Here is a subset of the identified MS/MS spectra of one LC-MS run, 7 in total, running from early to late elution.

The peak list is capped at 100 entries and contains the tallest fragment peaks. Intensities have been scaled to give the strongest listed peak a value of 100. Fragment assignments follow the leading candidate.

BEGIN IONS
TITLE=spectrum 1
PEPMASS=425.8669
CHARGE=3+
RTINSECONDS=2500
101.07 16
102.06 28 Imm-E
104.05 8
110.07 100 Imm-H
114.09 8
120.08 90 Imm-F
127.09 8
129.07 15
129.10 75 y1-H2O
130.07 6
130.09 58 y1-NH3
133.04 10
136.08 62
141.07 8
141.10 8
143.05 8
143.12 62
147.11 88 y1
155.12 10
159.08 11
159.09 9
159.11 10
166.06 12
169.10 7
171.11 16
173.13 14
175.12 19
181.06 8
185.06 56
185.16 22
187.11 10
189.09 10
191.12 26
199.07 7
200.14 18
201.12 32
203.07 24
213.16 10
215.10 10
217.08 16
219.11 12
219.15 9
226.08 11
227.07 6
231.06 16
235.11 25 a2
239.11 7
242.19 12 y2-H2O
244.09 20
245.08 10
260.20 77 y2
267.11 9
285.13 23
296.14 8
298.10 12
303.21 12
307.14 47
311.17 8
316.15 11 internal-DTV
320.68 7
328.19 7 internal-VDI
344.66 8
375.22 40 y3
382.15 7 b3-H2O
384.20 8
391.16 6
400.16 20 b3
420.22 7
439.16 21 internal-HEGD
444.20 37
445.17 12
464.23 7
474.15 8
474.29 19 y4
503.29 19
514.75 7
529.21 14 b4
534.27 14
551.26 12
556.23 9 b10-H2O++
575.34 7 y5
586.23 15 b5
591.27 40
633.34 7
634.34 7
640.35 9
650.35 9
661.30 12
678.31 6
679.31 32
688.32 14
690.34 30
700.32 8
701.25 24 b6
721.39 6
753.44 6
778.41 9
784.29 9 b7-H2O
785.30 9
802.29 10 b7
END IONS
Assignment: DFHEGDTVDIK - 99%
Error: +0.8 ppm; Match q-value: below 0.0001; Species: Dicentrarchus labrax; Order not fixed by the main ion series: D1-H3

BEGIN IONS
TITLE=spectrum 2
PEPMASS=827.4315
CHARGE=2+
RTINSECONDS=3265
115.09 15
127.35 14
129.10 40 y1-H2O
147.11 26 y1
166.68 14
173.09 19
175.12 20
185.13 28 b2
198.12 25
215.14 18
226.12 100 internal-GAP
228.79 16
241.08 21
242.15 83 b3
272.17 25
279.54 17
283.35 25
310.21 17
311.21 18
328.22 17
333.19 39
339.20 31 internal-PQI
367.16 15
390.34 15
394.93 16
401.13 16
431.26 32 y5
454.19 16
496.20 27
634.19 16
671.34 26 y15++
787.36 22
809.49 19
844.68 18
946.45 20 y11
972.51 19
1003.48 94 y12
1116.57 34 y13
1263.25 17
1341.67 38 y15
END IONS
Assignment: ALGAPQIGGGASQDGGGIK - 90%
Error: +0.2 ppm; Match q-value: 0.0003; Order not fixed by the main ion series: A1-L2, P5-Q6, G9-D14, G15-I18

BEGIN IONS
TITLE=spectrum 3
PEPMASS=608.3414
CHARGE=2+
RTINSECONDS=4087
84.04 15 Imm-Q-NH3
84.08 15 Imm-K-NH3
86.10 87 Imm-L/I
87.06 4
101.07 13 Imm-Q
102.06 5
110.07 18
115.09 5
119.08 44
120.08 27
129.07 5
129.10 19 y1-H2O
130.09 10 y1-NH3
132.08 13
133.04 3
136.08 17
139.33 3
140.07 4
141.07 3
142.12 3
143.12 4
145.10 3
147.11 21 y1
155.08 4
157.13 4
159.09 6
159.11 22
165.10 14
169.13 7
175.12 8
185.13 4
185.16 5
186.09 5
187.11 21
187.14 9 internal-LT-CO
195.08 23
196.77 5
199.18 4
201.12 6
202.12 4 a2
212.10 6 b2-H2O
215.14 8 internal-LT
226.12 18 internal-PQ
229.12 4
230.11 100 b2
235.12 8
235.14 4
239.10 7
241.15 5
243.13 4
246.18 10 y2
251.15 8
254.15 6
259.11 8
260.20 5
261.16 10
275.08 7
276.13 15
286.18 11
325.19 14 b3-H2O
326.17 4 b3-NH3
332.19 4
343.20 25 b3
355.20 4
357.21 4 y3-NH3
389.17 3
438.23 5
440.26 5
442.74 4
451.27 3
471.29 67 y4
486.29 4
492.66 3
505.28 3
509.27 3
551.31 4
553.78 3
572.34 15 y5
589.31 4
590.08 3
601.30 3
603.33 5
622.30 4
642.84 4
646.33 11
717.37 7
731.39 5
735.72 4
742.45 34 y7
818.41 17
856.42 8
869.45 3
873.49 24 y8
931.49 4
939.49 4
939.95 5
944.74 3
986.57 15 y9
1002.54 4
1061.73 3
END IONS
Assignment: TQLMGLTPQVK - 99%
Error: -0.9 ppm; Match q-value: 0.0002; Species: Dicentrarchus labrax; Order not fixed by the main ion series: T1-Q2, G5-L6, P8-Q9

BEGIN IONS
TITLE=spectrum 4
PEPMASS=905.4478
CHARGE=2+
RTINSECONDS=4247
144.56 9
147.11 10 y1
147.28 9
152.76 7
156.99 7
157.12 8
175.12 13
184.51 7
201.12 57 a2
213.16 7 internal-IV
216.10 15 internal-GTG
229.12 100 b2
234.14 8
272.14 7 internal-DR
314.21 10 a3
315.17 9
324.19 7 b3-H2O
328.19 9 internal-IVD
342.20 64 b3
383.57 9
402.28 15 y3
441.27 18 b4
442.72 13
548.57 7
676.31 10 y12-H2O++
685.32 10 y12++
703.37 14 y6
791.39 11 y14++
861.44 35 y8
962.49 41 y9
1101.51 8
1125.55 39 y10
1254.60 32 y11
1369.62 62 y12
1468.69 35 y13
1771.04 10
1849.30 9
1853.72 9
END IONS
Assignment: DLIVDEYTGTGEDRVK - 99%
Error: +1.0 ppm; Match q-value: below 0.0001; Species: Dicentrarchus labrax; Order not fixed by the main ion series: D1-L2, G9-T10, G11-D13, R14-V15

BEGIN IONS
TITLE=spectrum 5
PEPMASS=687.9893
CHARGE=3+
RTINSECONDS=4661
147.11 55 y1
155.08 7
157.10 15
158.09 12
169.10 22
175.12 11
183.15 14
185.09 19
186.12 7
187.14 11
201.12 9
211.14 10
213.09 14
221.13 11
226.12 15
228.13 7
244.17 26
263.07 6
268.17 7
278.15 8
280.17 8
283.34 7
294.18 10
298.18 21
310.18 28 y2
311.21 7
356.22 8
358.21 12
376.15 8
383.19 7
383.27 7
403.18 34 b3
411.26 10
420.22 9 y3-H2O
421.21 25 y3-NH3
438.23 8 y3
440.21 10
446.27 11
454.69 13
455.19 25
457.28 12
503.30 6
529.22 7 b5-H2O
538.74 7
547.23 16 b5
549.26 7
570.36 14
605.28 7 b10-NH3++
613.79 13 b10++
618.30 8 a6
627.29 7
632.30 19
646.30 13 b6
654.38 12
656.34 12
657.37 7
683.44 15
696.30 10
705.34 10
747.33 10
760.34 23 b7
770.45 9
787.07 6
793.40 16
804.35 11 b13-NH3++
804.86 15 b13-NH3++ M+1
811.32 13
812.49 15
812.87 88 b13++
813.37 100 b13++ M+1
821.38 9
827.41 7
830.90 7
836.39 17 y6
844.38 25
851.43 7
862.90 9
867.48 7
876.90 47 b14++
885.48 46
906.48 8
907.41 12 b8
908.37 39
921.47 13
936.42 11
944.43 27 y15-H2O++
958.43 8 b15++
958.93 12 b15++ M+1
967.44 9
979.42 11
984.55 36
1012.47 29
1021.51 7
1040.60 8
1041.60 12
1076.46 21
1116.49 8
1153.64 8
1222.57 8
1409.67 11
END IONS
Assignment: RMDGSVNFYRPWDQYK - 99%
Error: -3.2 ppm; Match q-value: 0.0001; Order not fixed by the main ion series: R1-D3, G4-S5, Y9-R10, P11-D13
Probably co-isolated: NAM(ox)DLEIIVNPK (2+), giving y2 244.17, y3 358.21, y4 457.28, y5 570.36, y6 683.44, y7 812.49, y9 1040.60

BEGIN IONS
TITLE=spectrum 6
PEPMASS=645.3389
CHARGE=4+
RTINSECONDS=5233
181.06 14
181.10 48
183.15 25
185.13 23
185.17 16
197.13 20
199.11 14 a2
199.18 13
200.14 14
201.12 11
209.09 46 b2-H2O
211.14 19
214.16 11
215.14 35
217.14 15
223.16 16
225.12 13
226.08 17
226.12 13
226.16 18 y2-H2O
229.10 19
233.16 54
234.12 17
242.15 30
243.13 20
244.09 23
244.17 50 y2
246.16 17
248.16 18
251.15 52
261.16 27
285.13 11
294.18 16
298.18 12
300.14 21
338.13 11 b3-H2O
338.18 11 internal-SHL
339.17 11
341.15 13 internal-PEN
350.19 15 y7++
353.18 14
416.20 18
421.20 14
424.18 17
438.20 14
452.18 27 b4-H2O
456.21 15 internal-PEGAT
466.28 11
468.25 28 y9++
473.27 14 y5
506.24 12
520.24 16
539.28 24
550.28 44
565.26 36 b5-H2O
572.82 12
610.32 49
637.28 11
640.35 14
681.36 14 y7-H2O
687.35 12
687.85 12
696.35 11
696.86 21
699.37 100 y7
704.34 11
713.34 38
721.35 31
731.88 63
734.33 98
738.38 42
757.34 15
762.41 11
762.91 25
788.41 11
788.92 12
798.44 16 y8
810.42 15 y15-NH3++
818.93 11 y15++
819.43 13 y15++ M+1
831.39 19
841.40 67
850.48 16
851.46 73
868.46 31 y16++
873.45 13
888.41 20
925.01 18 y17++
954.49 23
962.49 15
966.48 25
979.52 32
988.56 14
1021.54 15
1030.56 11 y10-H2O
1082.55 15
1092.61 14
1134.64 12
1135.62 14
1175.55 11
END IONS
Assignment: EPENLFLVNSHLHLHVPEGATPK - 90%
Error: -2.9 ppm; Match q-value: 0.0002; Species: Dicentrarchus labrax; Order not fixed by the main ion series: E1-F6, N9-L14, P17-E18, G19-T21, P22-K23

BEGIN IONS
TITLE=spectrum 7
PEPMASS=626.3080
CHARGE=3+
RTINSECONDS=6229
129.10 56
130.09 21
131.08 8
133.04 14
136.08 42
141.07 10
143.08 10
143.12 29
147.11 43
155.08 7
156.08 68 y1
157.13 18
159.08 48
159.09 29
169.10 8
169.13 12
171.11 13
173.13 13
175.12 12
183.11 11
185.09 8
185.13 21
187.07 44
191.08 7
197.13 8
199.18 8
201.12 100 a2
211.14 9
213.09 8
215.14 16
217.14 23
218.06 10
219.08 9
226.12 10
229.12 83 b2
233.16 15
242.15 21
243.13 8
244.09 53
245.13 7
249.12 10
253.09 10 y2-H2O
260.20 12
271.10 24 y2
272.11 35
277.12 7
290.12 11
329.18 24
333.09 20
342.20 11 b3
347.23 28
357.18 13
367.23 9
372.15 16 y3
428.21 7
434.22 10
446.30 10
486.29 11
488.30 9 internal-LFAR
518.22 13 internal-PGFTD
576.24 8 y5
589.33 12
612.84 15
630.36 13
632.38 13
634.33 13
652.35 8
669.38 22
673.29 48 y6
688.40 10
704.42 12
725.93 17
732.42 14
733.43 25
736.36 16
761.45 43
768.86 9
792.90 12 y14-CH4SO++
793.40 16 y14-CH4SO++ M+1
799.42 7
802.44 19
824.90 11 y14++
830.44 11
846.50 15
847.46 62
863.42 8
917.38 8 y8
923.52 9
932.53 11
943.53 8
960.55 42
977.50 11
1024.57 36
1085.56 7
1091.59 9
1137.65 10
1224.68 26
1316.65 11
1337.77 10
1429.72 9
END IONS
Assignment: VELFARPFPM(ox)PGFTDH - 99%
Error: +2.3 ppm; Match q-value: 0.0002; Species: Dicentrarchus labrax; Order not fixed by the main ion series: V1-E2, F4-F8, P9-M10, G12-F13
Probably co-isolated: DAGIALLSITHRPSLWK (3+), giving y1 147.11, b2 187.07, b3 244.09, b4 357.18, b5 428.21, y5 630.36, y7 923.52, y8 1024.57, y9 1137.65, y10 1224.68, y11 1337.77

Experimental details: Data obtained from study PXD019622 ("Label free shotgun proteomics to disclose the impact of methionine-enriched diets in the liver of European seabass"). Sample from Dicentrarchus labrax. Sample details: material: liver; time: 85 days of feeding. Cleavage enzyme: trypsin. The mass spectrometer was Q Exactive.